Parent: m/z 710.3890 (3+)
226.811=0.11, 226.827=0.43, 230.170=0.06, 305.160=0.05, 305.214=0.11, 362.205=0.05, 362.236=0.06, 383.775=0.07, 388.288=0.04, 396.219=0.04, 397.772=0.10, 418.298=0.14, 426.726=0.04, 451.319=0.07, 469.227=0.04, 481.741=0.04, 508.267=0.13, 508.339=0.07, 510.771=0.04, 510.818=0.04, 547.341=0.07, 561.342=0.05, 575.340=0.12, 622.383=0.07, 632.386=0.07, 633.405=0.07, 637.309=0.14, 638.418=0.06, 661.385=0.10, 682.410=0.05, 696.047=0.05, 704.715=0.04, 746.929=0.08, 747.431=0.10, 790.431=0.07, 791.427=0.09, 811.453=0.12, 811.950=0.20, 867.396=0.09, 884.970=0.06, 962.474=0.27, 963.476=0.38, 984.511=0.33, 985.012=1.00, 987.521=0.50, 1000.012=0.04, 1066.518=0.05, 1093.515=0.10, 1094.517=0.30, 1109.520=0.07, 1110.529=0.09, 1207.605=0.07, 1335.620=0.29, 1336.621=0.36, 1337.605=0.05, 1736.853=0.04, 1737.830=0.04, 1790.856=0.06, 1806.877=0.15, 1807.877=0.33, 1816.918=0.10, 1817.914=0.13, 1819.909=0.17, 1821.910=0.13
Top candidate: (tmtpro)-GK(tmtpro)PEEITEEWFR, confident
Modifications: a TMTpro tag on the N-terminus and a TMTpro tag on K2; Elemental formula: C85[13C]14H151N19[15N]4O28; Taxon: Bdellovibrio bacteriovorus
Ions assigned:
mz,ion
305.160,y2-NH3
305.214,cleaved tag
362.236,b1
397.772,b2 2+
469.227,internal-PEEI
481.741,y7-H2O 2+
508.267,y3
510.818,b4 2+
575.340,b5 2+
637.309,y4
682.410,b7 2+
704.715,parent-NH3 3+
746.929,b8 2+
747.431,b8 2+ isotope
811.453,b9 2+
811.950,b9 2+ isotope
867.396,y6
962.474,y7-H2O
1109.520,y8
1110.529,y8 isotope
1335.620,y10
1336.621,y10 isotope

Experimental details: Organism of origin: Bdellovibrio bacteriovorus HD100. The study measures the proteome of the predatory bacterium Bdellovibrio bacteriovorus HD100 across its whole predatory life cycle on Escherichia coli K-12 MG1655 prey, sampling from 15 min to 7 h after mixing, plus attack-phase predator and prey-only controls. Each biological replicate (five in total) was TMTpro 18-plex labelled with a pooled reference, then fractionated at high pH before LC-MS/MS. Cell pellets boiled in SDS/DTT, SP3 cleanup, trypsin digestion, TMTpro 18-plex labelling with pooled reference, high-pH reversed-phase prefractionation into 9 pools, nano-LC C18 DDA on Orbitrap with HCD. Recorded for this sample: strain: HD100 and K-12 MG1655; material: cell pellet; genotype: wild type; medium: Ca/HEPES buffer. Digestion protease: trypsin. For these measurements the instrument was Orbitrap Fusion Lumos.